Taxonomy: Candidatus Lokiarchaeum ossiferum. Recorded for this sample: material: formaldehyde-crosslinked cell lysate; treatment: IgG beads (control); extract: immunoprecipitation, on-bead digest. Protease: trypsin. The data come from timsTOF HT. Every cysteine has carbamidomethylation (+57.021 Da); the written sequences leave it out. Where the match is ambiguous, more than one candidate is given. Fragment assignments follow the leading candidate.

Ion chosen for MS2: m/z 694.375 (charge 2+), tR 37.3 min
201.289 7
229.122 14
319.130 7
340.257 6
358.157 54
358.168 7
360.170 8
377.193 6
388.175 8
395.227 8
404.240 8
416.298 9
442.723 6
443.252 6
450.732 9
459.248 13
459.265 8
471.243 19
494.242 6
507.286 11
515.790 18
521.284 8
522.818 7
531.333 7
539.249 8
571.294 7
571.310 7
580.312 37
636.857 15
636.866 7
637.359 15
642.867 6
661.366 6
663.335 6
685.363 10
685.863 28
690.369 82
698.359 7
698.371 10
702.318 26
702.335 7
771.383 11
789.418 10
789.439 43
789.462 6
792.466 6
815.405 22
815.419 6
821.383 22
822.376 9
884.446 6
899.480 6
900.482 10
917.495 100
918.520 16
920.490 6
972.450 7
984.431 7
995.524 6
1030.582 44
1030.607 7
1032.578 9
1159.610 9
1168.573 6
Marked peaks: 416.298 is y3, 690.369 is y5, 789.439 is y6, 395.227 is y6++, 917.495 is y7, 459.248 is y7++, 1030.582 is y8, 515.790 is y8++, 1159.610 is y9, 580.312 is y9++, 636.857 is y10++, 229.122 is b2, 358.157 is b3, 471.243 is b4, 698.371 is b6, 972.450 is b8, 900.482 is y7-NH3, 450.732 is y7-NH3++, 507.286 is y8-NH3++, 571.310 is y9-H2O++, 443.252 is a4, 685.363 is parent-H2O++, 685.863 is parent-NH3++, 637.359 is y10++ isotope
Proposed sequence: DLEIQVCNLRK [99%]
Elemental formula: C58H102N18O19S | Cleavages seen: 7 of 10 | From protein: Aminopeptidase (NEF87_003171, A0ABY6HTP2)